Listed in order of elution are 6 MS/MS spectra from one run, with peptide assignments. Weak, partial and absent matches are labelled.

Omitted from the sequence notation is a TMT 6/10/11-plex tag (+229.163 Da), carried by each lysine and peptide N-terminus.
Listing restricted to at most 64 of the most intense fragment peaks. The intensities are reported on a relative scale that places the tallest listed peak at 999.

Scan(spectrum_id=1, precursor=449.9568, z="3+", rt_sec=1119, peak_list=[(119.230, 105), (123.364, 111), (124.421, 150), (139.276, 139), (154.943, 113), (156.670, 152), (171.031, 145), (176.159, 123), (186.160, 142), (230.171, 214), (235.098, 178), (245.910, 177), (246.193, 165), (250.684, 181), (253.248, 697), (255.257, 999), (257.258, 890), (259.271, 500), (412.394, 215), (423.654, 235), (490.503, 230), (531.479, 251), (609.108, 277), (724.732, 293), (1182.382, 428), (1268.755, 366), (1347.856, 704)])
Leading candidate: not identified

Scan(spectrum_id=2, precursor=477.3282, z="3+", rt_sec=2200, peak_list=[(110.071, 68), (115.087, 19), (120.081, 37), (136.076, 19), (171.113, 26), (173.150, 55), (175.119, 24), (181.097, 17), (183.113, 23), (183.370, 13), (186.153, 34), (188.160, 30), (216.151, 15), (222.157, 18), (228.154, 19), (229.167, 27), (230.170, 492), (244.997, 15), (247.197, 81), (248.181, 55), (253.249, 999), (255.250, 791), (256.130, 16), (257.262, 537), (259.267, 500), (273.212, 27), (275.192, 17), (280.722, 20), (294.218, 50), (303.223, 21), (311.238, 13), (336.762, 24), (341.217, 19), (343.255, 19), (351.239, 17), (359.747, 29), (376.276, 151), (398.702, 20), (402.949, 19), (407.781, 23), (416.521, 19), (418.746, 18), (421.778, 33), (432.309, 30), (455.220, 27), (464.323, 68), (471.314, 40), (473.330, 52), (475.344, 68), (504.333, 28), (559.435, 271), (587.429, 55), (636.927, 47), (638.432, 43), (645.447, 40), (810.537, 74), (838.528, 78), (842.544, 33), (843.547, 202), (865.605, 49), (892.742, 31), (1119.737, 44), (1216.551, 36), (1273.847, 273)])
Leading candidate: KPTGIVK (likely, 75%)
Peak identities: 376.276 [y1], 475.344 [y2], 645.447 [y4], 843.547 [y6], 587.429 [b1], 294.218 [b1^2+], 842.544 [b4], 421.778 [b4^2+], 559.435 [a1], 230.170 [whole tag]

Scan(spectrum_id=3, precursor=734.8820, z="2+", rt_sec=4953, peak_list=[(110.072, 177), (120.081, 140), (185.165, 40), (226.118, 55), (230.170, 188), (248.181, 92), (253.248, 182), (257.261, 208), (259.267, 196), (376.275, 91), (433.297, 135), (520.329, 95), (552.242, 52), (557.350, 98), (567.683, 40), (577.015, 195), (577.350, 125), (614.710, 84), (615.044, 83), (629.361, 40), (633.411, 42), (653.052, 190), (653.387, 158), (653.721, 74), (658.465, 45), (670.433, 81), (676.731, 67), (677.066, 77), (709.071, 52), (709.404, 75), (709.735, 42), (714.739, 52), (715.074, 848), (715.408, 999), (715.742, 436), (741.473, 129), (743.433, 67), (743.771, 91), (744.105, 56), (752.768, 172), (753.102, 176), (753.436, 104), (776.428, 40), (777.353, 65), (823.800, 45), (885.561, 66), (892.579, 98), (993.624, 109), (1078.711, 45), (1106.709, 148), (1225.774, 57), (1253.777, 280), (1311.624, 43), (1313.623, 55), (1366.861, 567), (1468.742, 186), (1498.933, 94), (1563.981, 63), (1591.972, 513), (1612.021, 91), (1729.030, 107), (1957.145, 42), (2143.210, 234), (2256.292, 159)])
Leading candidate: MFYLFFESR (possible, 55%)
Peak identities: 1468.742 [precursor], 120.081 [imm(F)], 230.170 [whole tag]

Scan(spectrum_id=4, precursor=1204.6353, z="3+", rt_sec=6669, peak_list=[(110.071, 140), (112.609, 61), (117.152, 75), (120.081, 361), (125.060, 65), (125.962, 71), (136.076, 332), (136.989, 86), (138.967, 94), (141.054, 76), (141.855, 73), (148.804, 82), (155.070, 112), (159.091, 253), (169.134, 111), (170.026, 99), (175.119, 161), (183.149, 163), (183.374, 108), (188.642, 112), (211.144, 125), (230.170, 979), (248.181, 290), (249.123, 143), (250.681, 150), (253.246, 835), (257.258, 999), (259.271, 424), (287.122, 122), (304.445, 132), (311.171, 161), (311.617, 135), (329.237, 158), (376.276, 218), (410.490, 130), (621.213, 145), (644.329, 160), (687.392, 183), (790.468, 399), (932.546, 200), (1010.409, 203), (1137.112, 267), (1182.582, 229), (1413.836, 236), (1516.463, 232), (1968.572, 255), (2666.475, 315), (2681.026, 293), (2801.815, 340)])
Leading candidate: unknown

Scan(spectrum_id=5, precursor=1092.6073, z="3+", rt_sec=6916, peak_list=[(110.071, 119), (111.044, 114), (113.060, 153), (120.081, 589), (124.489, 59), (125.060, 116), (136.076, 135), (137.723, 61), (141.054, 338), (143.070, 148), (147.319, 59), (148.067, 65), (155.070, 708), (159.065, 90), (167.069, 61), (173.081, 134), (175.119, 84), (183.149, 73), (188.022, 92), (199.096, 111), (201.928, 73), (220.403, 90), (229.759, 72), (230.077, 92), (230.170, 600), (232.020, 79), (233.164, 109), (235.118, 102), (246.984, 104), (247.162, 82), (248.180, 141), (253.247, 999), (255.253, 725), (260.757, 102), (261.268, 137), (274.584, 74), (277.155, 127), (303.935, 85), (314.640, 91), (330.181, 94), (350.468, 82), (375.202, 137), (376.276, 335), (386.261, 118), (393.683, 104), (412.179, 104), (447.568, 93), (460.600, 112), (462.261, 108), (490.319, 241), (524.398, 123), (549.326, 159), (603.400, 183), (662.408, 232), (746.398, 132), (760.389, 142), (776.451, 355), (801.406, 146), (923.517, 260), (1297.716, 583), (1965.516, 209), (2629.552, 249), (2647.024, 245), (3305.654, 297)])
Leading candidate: GVYLNFLNFLINDSIYLLDESLNK (probable, 90%)
Precursor error: +3.2 ppm
Intensity explained: 33%
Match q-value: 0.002
Peak identities: 376.276 [y1], 490.319 [y2], 603.400 [y3], 386.261 [b2], 549.326 [b3], 662.408 [b4], 776.451 [b5], 923.517 [b6], 1297.716 [b9], 375.202 [int(LNF)], 120.081 [imm(F)], 136.076 [imm(Y)], 230.170 [whole tag]

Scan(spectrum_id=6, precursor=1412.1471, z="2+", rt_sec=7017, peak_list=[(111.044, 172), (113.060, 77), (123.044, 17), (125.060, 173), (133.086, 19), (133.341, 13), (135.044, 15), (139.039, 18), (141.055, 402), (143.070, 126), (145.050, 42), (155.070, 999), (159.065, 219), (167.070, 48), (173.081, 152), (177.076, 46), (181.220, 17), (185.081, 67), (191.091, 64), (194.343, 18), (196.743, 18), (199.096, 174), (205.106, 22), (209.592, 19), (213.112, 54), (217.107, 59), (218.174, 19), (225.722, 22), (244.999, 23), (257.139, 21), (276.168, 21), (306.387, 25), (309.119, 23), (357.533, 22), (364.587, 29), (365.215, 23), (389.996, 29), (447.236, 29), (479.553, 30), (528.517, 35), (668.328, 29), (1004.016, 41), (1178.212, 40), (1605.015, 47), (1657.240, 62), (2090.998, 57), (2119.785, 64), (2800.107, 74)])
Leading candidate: unknown

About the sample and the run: The sample material stems from Lathyrus oleraceus subsp. oleraceus. Yellow pea seeds were treated with radio frequency processing and the protein isolate was analysed by TMT-labelled global proteomics. Runs are fractions of two TMT plexes; the mixed conditions are labelled within each run. Conditions of this sample: material: seed protein isolate. enzyme=trypsin. MS instrument: Q Exactive.